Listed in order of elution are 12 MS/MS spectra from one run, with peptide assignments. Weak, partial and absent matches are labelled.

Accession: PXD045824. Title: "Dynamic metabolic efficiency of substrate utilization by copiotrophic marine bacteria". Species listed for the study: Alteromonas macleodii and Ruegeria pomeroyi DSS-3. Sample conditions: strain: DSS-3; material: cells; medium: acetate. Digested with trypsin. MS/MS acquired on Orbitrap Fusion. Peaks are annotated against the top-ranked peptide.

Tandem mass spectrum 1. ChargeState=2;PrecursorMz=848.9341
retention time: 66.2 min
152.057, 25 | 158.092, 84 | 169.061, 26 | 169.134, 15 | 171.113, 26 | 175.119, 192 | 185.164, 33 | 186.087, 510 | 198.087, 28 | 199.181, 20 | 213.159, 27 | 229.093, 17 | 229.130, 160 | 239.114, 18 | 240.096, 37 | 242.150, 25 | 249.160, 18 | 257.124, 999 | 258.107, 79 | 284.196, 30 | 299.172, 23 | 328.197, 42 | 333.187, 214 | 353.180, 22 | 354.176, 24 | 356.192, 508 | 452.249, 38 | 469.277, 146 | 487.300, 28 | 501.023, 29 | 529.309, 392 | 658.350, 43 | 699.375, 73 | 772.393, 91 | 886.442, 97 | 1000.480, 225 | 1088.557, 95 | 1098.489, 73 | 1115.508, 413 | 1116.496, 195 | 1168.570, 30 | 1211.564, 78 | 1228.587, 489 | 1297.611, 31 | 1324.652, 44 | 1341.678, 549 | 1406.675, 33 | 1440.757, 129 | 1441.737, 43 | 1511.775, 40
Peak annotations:
mz,ion
257.12,b3
1341.68,y12
186.09,b2
356.19,b4
1228.59,y11
1115.51,y10
529.31,y5
1000.48,y9
333.19,y3
175.12,y1
229.13,a3
469.28,b5
886.44,y8
772.39,y7
158.09,a2
1211.56,y11-NH3
1098.49,y10-NH3
1324.65,y12-NH3
658.35,y6
328.20,a4
1511.78,y14
452.25,b5-NH3
240.10,b3-NH3
185.16,internal-VI-CO
284.20,internal-AVI
213.16,internal-VI
169.06,b2-NH3
171.11,internal-AV
242.15,internal-AAV
239.11,b3-H2O
229.09,internal-NN
Possible sequences: {"NAAVILN(+0.98)NNNEPVGTR": 0.98}
Precursor error: -0.2 ppm; Intensity explained: 86%; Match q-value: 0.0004; Source protein: Large ribosomal subunit protein uL14 (rplN, Q5LW48); Species: Ruegeria pomeroyi

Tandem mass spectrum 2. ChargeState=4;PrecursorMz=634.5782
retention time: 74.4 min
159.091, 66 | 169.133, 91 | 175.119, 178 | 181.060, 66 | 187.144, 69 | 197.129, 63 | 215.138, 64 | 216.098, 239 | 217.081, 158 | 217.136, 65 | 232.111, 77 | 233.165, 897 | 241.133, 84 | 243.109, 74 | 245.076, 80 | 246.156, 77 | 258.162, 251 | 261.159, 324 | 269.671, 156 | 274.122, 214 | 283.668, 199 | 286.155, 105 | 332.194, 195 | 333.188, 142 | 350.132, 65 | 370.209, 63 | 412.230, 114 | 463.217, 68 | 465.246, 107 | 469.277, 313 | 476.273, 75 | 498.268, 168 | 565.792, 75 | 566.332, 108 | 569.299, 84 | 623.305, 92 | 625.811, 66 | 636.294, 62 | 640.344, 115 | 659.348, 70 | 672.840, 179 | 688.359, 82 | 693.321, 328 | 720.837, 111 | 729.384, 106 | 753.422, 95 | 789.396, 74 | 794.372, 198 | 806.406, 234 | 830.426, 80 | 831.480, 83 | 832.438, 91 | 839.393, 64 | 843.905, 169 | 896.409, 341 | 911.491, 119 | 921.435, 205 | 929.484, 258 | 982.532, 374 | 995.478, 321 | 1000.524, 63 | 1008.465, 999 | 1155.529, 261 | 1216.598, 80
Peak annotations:
mz,ion
469.28,b5
929.48,y8
283.67,b6(2+)
332.19,b7(2+)
412.23,y3
566.33,b6
465.25,y8(2+)
832.44,y7
831.48,b9
1216.60,y11
659.35,b14(2+)
370.21,b4
1000.52,y9
Possible sequences: {"SGKPVPPPAMGNALTDAPGTYVHQK at M+2": 0.90}
Intensity explained: 17%; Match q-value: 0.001; Source protein: Poly(3-hydroxyalkanoate) polymerase family protein (SPO0112, Q5LWS0); Species: Ruegeria pomeroyi

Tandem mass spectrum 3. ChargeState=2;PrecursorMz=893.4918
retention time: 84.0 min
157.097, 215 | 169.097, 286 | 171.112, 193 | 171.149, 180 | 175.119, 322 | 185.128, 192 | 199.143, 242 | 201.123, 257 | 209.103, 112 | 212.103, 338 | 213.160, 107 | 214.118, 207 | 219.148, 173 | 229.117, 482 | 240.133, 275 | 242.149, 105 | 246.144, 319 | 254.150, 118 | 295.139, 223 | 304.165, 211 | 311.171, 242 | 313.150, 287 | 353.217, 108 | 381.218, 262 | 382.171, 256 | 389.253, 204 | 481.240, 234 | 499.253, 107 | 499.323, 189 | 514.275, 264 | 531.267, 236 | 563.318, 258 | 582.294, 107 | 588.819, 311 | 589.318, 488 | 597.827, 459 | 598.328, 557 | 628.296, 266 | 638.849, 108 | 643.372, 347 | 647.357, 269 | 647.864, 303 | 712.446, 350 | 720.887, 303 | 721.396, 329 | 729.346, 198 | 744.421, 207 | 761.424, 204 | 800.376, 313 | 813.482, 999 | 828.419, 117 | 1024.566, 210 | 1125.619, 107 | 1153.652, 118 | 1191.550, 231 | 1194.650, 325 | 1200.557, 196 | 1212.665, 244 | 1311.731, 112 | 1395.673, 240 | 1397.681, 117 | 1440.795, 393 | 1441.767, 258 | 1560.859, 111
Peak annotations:
mz,ion
813.48,b8
598.33,b12-NH3(2+)
597.83,b12-H2O(2+)
1440.80,b14
712.45,b7
1194.65,b12-H2O
246.14,y3
647.86,b13-NH3(2+)
720.89,b14(2+)
313.15,internal-TPN
647.36,b13-H2O(2+)
628.30,internal-PNTSVE
563.32,b11(2+)
1212.67,b12
295.14,internal-TPN-H2O
1024.57,b10
761.42,b15-H2O(2+)
499.32,b5
1311.73,b13
499.25,internal-PNTSV
1125.62,b11
Possible sequences: {"KLGTVNVTPNTSVEVVGA at M+1": 0.99}
Intensity explained: 40%; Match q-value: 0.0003; Source protein: Sulfur oxidation B protein (soxB, Q5LUQ6); Species: Ruegeria pomeroyi

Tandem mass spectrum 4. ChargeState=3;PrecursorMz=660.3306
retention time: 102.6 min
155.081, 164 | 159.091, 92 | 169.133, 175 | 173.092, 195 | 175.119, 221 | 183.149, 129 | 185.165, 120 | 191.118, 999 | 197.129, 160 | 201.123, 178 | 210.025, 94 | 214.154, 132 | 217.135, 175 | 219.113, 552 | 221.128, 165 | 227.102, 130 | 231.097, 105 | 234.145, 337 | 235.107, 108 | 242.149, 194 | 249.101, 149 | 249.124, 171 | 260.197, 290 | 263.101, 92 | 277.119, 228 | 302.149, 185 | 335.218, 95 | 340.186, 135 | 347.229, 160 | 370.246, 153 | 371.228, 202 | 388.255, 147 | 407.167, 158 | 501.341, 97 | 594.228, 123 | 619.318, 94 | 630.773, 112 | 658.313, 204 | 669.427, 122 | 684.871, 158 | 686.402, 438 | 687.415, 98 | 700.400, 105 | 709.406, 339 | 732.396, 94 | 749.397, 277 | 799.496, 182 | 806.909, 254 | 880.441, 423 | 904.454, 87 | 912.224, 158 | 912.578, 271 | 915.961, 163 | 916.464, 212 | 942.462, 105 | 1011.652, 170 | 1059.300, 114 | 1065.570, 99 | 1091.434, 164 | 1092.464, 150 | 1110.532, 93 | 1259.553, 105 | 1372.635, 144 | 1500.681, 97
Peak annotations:
mz,ion
191.12,a2
219.11,b2
880.44,y15(2+)
260.20,y2
749.40,y13(2+)
806.91,y14(2+)
916.46,y16(2+) iso1
371.23,y3-NH3
915.96,y16(2+)
684.87,y12(2+)
370.25,y3-H2O
388.26,y3
669.43,y6
501.34,y4
335.22,y6(2+)
159.09,immonium W
Possible sequences: {"FAFDEGWRADNPAIQIK at M+1": 0.99}
Intensity explained: 36%; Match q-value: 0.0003; Source protein: Tyrosine recombinase XerD (xerD, Q5LSY2); Species: Ruegeria pomeroyi

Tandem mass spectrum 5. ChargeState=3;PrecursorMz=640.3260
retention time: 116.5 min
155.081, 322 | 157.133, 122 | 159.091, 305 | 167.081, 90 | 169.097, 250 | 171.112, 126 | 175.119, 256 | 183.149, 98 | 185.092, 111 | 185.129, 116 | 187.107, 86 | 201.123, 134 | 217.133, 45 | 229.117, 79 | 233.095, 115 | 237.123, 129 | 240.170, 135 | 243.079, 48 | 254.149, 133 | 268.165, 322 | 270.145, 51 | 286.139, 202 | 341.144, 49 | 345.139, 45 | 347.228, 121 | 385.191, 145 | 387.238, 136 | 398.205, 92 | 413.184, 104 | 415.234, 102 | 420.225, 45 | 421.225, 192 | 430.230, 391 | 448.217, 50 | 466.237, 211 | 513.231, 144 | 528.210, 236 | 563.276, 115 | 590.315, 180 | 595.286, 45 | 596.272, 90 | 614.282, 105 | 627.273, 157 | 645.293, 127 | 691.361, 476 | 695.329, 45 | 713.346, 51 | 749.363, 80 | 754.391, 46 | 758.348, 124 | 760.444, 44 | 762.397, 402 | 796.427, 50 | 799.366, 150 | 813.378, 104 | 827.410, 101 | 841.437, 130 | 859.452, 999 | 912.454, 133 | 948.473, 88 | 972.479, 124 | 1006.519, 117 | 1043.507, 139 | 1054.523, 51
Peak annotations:
mz,ion
859.45,y9
691.36,y7
762.40,y8
430.23,y9(2+)
268.17,internal-PGL
155.08,internal-PG
169.10,internal-PA
528.21,b5-H2O
286.14,internal-GID
421.23,y9-H2O(2+)
590.32,y6
799.37,b8
513.23,internal-PATGAD
201.12,internal-TV
912.45,b9
254.15,internal-VPG
841.44,y9-H2O
645.29,b6
171.11,internal-GI
347.23,y3
1006.52,y10
233.10,a2
413.18,b4-H2O
415.23,internal-PGLF
398.21,internal-PATGA
229.12,internal-ID
270.15,internal-PAT
243.08,b2-H2O
345.14,internal-TGAD
Possible sequences: {"EMGIDVPGLFPATGADTVK at M+1": 0.90}
Intensity explained: 62%; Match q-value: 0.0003; Source protein: Branched-chain amino acid ABC transporter, periplasmic branched-chain amino acid binding protein (SPO1830, Q5LSD8); Species: Ruegeria pomeroyi

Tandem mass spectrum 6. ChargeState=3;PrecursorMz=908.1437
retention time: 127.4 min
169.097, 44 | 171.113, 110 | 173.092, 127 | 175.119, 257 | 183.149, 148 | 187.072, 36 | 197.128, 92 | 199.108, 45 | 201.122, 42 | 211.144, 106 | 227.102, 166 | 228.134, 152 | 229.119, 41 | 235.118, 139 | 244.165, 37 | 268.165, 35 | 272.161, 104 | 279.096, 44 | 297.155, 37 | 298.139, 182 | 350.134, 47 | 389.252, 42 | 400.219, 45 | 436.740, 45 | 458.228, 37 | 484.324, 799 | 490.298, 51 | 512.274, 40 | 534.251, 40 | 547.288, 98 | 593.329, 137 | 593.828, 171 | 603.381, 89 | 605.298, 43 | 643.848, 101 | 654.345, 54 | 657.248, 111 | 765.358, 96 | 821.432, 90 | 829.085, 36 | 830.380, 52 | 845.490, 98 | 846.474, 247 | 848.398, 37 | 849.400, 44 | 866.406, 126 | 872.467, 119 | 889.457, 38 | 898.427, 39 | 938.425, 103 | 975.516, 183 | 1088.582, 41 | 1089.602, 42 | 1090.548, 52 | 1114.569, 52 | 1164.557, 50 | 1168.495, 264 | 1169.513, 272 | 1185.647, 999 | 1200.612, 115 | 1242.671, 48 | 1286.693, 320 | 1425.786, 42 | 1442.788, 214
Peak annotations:
mz,ion
1185.65,y10
1286.69,y11
175.12,y1
846.47,y7
1442.79,y13
975.52,y8
593.83,y10(2+) iso1
228.13,internal-VQ
183.15,internal-PL-CO
593.33,y10(2+)
173.09,b2
866.41,b8
171.11,internal-AV
211.14,internal-PL
272.16,b3
643.85,y11(2+)
547.29,b5
765.36,b7
603.38,y5
490.30,y4
400.22,b4
199.11,internal-TP
849.40,b8-H2O iso1
389.25,y3
201.12,internal-VT
1088.58,y9
244.17,a3
458.23,internal-NELT
848.40,b8-H2O
Possible sequences: {"TAVQFSMTP(+15.99)EAVGVTPLENELTTIR at M+2": 0.60, "TAVQFSM(+15.99)TPEAVGVTPLENELTTIR at M+2": 0.30}
The doubt is over which residue is modified.
Source protein: Uncharacterized protein (SPO1751, Q5LSL6); Species: Ruegeria pomeroyi

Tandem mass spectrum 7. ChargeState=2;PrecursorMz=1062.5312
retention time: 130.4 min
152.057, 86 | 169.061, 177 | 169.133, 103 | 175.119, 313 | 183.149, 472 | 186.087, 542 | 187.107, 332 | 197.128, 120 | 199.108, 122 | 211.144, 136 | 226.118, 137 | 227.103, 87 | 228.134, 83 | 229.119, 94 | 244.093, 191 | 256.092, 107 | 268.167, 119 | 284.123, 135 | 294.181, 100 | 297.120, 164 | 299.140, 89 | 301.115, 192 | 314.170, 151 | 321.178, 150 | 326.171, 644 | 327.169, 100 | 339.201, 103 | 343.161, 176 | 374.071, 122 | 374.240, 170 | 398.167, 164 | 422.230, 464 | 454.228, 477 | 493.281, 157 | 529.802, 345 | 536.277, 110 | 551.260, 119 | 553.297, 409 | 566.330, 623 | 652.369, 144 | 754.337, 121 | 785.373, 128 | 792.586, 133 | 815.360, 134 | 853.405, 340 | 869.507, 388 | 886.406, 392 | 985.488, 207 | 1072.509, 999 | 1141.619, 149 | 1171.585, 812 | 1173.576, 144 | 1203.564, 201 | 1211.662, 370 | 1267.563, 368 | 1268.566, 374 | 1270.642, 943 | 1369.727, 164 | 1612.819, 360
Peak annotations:
mz,ion
1072.51,y10
1270.64,y12
1171.59,y11
326.17,internal-DPI
186.09,b2
454.23,internal-PIDQ
183.15,internal-PI-CO
422.23,y4
553.30,internal-PIDQV
886.41,y8
1612.82,y15
853.41,b8
187.11,internal-VS
985.49,y9
301.12,b3
244.09,internal-DQ
169.06,b2-NH3
343.16,internal-DQV
1369.73,y13
398.17,b4
321.18,y3
652.37,internal-PIDQVV
211.14,internal-PI
284.12,internal-ADP
785.37,y7
754.34,b7
551.26,y5
229.12,internal-ID
228.13,internal-QV
Possible sequences: {"NADPIDQVVVSVTSFETSSK at M+1": 0.99}
Intensity explained: 63%; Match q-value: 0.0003; Source protein: Amidohydrolase family protein (SPO2808, Q5LPP0); Species: Ruegeria pomeroyi

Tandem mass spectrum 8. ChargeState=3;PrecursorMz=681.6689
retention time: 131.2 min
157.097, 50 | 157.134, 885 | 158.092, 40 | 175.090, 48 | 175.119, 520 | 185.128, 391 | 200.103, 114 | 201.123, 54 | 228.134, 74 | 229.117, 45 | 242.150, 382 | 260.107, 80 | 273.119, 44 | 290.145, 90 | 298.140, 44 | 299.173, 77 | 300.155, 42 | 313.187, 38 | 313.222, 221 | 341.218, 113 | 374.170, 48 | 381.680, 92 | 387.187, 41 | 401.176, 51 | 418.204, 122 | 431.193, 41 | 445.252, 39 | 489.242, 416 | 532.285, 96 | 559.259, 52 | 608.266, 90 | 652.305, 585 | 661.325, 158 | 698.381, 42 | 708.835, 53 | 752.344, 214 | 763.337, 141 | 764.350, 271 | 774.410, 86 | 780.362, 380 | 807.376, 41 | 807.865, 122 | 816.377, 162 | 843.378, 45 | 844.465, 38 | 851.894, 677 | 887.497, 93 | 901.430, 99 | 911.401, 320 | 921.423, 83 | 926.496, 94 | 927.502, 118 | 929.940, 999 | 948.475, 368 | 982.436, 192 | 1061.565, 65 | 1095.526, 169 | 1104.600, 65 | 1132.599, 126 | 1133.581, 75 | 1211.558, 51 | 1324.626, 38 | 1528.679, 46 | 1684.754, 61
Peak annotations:
mz,ion
929.94,y17(2+)
157.13,a2
851.89,y15(2+)
652.31,y5
175.12,y1
489.24,y4
185.13,b2
242.15,b3
780.36,y6
948.48,b10
911.40,y7
313.22,a4
752.34,y13(2+)
982.44,y8
1095.53,y9
816.38,y14(2+)
763.34,y6-NH3
1132.60,b12
807.87,y14-NH3(2+)
418.20,y3
200.10,internal-AQ
341.22,b4
901.43,y16(2+)
381.68,y6-H2O(2+)
290.15,y2
921.42,y17-NH3(2+)
260.11,internal-MQ
299.17,internal-VAQ
228.13,internal-GVA
1061.57,b11
1104.60,a12
708.84,y12(2+)
401.18,y3-NH3
157.10,internal-GV
843.38,y15-NH3(2+)
273.12,y2-NH3
698.38,b8
807.38,y14-H2O(2+)
158.09,y1-NH3
Possible sequences: {"AIGVAQSALDIAMQYAQDR, carrying a sodium ion in place of a proton (+21.982 Da) at an undetermined site": 0.90}
Source protein: Isobutyryl-CoA dehydrogenase (SPO0693, Q5LVK7); Species: Ruegeria pomeroyi

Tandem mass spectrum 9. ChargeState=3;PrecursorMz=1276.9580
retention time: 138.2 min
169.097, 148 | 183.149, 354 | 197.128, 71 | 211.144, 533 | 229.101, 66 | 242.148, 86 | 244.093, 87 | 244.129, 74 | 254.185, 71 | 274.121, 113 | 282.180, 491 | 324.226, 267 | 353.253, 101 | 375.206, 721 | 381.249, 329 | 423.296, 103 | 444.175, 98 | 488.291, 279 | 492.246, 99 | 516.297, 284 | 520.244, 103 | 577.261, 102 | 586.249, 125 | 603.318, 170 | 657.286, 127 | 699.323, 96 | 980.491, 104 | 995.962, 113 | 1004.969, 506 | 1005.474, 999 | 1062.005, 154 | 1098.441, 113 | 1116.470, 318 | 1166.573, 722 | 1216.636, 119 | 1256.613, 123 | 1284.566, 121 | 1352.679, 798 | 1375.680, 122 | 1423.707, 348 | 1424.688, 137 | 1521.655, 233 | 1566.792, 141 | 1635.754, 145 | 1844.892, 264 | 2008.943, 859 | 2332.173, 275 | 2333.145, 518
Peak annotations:
mz,ion
1005.47,y8
2008.94,y19
1352.68,y11
1166.57,y22(2+)
375.21,y3
211.14,internal-PL
1004.97,y19(2+)
282.18,internal-PAI
183.15,internal-PL-CO
1423.71,y12
381.25,internal-PAIV
1116.47,b11
488.29,y4
2332.17,y22
324.23,internal-PLL
603.32,y5
169.10,internal-PA
1284.57,b13
1098.44,b11-H2O
995.96,y19-H2O(2+)
423.30,internal-IVPL
520.24,b5
577.26,b6
492.25,a5
444.18,internal-PSGSD
244.09,internal-DAG
242.15,internal-AGL
197.13,internal-VP
229.10,internal-PM
Possible sequences: {"YDAGLGFGGDYPAIVPLLPSGSDAAAPHLTWDDLPMK at M+1": 0.90}
Intensity explained: 75%; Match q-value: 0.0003; Source protein: Ectoine hydrolase (doeA, Q5LUB4); Species: Ruegeria pomeroyi

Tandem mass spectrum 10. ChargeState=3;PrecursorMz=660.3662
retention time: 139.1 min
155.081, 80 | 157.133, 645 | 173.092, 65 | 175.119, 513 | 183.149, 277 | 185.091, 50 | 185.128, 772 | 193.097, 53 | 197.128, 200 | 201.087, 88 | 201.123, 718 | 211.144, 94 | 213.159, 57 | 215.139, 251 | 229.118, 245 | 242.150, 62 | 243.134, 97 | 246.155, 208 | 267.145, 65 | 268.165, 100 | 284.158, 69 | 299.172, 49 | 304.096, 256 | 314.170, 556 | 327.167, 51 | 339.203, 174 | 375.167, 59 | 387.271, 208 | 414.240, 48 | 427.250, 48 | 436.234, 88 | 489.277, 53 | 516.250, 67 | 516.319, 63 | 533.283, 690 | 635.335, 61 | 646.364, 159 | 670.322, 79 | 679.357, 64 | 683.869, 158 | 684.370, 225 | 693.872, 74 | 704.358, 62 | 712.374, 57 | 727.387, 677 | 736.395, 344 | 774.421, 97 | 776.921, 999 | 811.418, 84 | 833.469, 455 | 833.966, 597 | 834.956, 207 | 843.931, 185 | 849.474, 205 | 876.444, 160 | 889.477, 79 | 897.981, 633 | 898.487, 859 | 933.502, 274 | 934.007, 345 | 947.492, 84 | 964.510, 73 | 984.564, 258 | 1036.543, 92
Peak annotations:
mz,ion
776.92,y14(2+)
898.49,y16(2+) iso1
185.13,b2
727.39,y13(2+)
157.13,a2
897.98,y16(2+)
833.97,y15(2+) iso1
314.17,b3
175.12,y1
833.47,y15(2+)
934.01,y17(2+) iso1
736.40,y6
933.50,y17(2+)
215.14,internal-EI-CO
684.37,y12(2+) iso1
387.27,y3
849.47,y7
197.13,internal-PV
683.87,y12(2+)
243.13,internal-EI
201.09,internal-AE
889.48,y16-NH3(2+)
284.16,internal-VSP
173.09,internal-AE-CO
516.32,y4
635.34,y11(2+)
213.16,internal-IV
185.09,internal-SP
427.25,b4
Possible sequences: {"LAEIVSPVIADLGYELVR plus a sodium ion in place of a proton (+21.982 Da), site not determined": 0.90}
Source protein: Ribosome maturation factor RimP (rimP, Q5LWL1); Species: Ruegeria pomeroyi

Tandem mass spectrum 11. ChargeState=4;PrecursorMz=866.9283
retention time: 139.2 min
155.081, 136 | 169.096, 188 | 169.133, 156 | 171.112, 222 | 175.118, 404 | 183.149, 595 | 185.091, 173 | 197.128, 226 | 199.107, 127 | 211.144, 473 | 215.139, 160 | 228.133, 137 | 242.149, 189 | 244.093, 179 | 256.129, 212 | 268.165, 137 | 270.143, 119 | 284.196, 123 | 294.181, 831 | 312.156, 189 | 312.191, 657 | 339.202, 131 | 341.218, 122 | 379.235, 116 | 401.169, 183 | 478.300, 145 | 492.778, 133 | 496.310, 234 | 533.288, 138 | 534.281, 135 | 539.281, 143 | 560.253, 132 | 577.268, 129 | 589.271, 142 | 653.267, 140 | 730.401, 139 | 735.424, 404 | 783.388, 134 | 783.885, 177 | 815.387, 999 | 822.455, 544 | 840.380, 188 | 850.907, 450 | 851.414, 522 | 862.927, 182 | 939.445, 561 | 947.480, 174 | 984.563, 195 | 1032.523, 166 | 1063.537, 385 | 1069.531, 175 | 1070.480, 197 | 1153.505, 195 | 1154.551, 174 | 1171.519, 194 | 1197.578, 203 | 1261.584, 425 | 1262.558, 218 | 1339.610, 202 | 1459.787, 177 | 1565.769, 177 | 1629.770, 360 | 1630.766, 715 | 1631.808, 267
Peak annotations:
mz,ion
815.39,y15(2+)
294.18,internal-PLT-H2O
1630.77,y15 iso1
312.19,internal-PLT
939.45,b9
851.41,y16(2+) iso1
850.91,y16(2+)
1261.58,y11
175.12,y1
1629.77,y15
1631.81,y31-NH3(2+)
496.31,internal-PLTLA
256.13,internal-APS
1339.61,b13
1070.48,b10
1153.51,b11-H2O
1171.52,b11
312.16,internal-PVD
242.15,internal-AIG
840.38,b8
401.17,b4
783.89,y15-CH4SO(2+) iso1
1565.77,y15-CH4SO
185.09,b2
539.28,internal-PVDQV
589.27,y5-CH4SO
653.27,y5
783.39,y15-CH4SO(2+)
270.14,internal-TPA
379.24,internal-PAPL
Possible sequences: {"SPDTPVDQVMTPAPLTLAPSAIGSDVLHAM(+15.99)MER at M+1": 0.50, "SPDTPVDQVMTPAPLTLAPSAIGSDVLHAMM(+15.99)ER at M+1": 0.40}
The doubt is over which residue is modified.
Source protein: Nucleotidyltransferase/CBS/cyclic nucleotide-binding domain protein (SPO1809, Q5LSF9); Species: Ruegeria pomeroyi

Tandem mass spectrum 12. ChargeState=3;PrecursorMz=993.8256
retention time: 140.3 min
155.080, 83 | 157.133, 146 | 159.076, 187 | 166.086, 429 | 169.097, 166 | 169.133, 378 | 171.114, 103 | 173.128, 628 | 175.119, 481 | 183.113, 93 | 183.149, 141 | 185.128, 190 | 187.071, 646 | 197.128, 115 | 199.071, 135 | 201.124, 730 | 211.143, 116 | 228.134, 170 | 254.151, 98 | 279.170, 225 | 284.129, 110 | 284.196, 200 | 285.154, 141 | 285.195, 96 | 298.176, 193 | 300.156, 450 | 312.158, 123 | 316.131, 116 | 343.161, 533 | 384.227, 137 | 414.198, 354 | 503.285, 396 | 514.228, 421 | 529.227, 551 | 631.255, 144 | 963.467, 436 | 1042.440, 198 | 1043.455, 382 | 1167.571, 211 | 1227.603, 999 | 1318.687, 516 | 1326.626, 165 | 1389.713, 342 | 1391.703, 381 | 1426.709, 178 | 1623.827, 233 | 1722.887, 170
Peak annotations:
mz,ion
187.07,b2
529.23,b5
343.16,internal-LND
300.16,b3
166.09,y1
514.23,internal-PSTGGN
414.20,b4
279.17,y2
1167.57,y22-NH3(2+)
1042.44,b11
298.18,internal-PVT
159.08,a2
Possible sequences: {"DALNDPSTGGNPVTM(+15.99)TAENTRPLLESLF at M+3": 0.90}
Intensity explained: 33%; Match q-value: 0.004; Source protein: Alcohol dehydrogenase 2 (SPO2609, Q5LQ86); Species: Ruegeria pomeroyi